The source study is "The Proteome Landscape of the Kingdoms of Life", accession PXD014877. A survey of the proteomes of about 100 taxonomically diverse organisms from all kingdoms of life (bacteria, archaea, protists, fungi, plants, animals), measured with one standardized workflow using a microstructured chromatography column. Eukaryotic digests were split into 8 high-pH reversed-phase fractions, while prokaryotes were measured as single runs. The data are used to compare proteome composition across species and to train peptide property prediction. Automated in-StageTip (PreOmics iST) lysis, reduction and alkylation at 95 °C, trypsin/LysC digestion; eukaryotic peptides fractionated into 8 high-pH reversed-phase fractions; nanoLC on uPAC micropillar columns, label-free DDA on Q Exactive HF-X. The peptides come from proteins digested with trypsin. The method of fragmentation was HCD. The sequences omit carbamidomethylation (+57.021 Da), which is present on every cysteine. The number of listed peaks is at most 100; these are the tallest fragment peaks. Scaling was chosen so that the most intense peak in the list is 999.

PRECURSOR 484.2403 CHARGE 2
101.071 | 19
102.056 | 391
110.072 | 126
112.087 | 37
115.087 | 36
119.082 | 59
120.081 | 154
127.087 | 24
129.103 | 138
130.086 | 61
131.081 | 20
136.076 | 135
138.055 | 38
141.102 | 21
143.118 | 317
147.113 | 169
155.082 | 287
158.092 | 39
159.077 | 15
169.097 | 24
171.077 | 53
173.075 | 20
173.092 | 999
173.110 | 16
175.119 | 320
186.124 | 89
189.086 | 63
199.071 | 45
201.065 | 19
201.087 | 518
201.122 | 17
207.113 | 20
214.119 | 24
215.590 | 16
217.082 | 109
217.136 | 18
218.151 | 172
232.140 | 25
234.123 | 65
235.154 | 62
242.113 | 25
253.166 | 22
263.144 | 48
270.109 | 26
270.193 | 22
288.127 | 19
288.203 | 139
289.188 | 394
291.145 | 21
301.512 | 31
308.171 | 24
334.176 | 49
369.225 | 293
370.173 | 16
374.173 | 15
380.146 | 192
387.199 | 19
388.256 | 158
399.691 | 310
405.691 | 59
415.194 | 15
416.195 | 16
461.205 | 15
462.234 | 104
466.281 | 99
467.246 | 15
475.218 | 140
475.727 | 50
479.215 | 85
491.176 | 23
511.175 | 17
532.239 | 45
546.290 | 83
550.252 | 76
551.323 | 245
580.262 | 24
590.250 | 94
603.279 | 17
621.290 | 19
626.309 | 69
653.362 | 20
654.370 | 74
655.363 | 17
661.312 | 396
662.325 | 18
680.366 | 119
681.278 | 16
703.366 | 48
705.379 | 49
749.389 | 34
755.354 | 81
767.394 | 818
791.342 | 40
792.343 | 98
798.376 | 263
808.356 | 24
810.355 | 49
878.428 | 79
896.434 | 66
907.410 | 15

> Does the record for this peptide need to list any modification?
Negative.

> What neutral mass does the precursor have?
It is 966.466 Da, since (m/z − 1.00728) × 2 gives that value.

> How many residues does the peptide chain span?
The peptide is 9 residues long.

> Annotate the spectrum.
147.113: y1
218.151: y2
289.188: y3
388.256: y4
551.323: y5
680.366: y6
767.394: y7
896.434: y8
201.087: b2
129.103: y1-H2O
130.086: y1-NH3
201.122: y2-NH3
749.389: y7-H2O
878.428: y8-H2O
270.109: b3-H2O
173.092: a2
475.727: parent-NH3(2+)
334.176: int(YVA)
380.146: int(SEY)
479.215: int(SEYV)
102.056: immonium E
136.076: immonium Y

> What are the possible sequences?
AESEYVAAK
Assignment confidence: very strong

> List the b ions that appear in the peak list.
b2.